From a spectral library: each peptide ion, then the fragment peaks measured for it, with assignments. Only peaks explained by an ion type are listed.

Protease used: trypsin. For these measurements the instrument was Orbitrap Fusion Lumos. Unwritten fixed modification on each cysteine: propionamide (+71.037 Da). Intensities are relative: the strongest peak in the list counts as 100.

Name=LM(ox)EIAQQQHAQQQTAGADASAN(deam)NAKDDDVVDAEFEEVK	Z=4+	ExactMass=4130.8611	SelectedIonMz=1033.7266
peak_mz|Rel. Int. [%]|Ion
120.0811|8|imm F
129.1022|16|y1-H2O
130.0861|6|y1-NH3
147.1134|11|y1
197.1285|23|b2-CH4SO
246.1819|23|y2
257.1256|7|int. QQ
261.1274|65|b2
277.0854|23|int. M(ox)E
277.1194|11|int. EF
326.1715|16|y5++
357.2123|11|y3-H2O
362.1747|9|a3
375.2249|12|y3
390.1708|100|b3
406.1613|9|int. EFE
461.2080|13|int. M(ox)EIA
475.2614|20|a4
503.2560|21|b4
504.2657|21|y4
574.2917|6|b5
651.3352|19|y5
702.3553|7|b6
711.8434|8|b12++
712.3495|8|b12++ isotope
775.8638|10|b13++
780.3711|11|y6
819.3810|13|y14++
851.4164|44|y7
854.8990|14|y15++
903.4024|6|y16-NH3++
911.9229|21|y16++
912.4254|27|y16++ isotope
966.4371|33|y8
969.4335|23|y17++
1004.9553|9|y18++
1048.4747|28|y19++
1065.5090|26|y9
1083.9822|23|y20++
1141.4968|15|y21++
1164.5784|17|y10
1166.5588|10|b10
1177.0325|13|y22++
1205.5367|32|y23++
1210.5522|25|y34+++
1241.0446|22|y24++
1248.2512|8|y35+++
1279.5946|18|y11
1291.2775|9|y36+++
1291.5811|39|y25++
1294.6184|15|b11
1394.6310|17|y12
1509.6587|37|y13
1587.7070|9|y30++
1637.7635|13|y14
1822.8206|11|y16
1937.8552|11|y17
How sure: 0.85
Not ruled out: LM(ox)EIAQQQHAQQQTAGADASANN(deam)AKDDDVVDAEFEEVK, 0.10

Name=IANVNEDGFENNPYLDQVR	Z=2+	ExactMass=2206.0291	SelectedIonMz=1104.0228
peak_mz|Rel. Int. [%]|Ion
175.1189|21|y1
185.1290|19|b2
186.0874|8|int. AN
186.1252|11|int. NV-CO
214.1183|17|int. NV
299.1714|50|b3
370.2455|19|a4
398.2436|15|b4
402.2475|29|y3
517.2745|29|y4
630.3559|18|y5
793.4215|13|y6
890.4746|100|y7
1004.5180|18|y8
1118.5547|37|y9
1247.5989|35|y10
1394.6523|14|y11
1451.6840|45|y12
1566.7134|55|y13
1695.7592|14|y14
1809.8037|43|y15
How sure: 0.99